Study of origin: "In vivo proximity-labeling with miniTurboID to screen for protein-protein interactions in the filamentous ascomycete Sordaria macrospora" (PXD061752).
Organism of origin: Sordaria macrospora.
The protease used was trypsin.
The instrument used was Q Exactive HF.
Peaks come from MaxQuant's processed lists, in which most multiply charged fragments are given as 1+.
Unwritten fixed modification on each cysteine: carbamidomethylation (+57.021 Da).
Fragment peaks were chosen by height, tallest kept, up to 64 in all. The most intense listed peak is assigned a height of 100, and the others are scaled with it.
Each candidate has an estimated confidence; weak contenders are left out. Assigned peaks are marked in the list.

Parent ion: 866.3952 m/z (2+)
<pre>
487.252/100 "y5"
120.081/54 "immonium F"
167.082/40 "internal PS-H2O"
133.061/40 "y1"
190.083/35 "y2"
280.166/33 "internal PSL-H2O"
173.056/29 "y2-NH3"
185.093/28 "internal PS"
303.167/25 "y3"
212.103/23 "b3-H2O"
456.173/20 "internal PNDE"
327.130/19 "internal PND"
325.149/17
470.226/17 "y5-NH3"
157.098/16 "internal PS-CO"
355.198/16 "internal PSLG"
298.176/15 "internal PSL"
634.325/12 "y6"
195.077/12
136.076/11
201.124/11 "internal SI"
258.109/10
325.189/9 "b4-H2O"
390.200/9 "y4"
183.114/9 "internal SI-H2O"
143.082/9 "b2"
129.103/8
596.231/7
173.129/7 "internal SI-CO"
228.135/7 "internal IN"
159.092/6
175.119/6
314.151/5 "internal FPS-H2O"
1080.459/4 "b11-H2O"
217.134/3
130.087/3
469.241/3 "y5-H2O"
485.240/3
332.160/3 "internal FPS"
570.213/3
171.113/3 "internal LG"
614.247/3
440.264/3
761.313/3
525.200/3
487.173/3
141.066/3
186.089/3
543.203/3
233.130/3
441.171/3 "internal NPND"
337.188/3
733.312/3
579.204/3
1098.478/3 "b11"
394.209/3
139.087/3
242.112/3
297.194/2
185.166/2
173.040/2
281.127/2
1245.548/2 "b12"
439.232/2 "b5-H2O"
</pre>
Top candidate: AASINPNDES[Formyl]AFPSLGN
P(correct): 45%
Close rivals: [Formyl]-AASINPNDESAFPSLGN [35%]
These differ only in where the modification sits.